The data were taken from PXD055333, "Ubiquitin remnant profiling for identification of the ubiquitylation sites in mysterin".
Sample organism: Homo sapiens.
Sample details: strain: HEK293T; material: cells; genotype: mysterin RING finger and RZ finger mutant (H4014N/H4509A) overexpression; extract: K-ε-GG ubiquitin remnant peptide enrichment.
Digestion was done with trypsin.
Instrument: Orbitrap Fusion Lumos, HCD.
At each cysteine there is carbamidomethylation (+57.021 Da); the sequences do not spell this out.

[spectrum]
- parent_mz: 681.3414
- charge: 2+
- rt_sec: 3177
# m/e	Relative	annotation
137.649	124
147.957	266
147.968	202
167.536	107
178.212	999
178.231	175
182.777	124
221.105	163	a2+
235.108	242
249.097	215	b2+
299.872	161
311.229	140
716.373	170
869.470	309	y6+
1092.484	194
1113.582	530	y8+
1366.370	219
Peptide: (-17.03)-QHPFYFK(+114.04)AAR
Confidence: low
Close rivals: none
Observed mass: 1360.668 Da